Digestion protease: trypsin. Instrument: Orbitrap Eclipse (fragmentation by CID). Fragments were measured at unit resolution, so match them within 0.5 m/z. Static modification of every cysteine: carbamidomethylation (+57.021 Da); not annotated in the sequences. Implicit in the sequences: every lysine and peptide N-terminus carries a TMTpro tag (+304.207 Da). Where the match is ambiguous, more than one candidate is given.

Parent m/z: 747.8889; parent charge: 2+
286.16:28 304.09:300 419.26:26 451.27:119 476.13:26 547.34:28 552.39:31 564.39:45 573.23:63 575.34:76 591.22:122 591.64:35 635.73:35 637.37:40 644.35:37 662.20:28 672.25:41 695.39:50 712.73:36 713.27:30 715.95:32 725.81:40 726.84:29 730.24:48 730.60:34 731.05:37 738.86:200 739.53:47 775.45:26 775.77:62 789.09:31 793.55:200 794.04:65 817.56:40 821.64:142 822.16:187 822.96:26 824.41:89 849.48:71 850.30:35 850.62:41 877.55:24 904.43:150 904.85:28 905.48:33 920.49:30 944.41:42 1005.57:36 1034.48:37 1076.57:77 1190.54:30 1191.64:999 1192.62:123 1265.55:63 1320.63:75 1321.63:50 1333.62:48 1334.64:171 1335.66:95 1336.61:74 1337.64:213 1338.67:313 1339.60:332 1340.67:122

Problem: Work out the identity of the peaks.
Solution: y2 +ER (304.09); y5 +TAD (591.22); y8 +SLE (920.49); b3 +GGG (476.13); b4 +V (575.34); b6 +SL (775.45); b7 +E (904.43); b8 +T (1005.57); b10 +AD (1191.64); b11 +E (1320.63); y2-H2O (286.16); y5-H2O (573.23); b5-H2O (644.35); a4 (547.34); parent-H2O++ (738.86); b10 13C (1192.62); b11 13C (1321.63)

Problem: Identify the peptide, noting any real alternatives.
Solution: GGGVSLETADER
Confidence: 0.99

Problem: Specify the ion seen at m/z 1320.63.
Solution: m/z 1320.63: b11, the first 11 residues (GGGVSLETADE), charge 1+.

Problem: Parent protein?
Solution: Phosphodiesterase/alkaline phosphatase D (KY5_2416, A0A291Q7M6), residues 544 to 555.

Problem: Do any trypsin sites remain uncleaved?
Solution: Missed cleavages: none.

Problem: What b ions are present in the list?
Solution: b3, b4, b6, b7, b8, b10 and b11.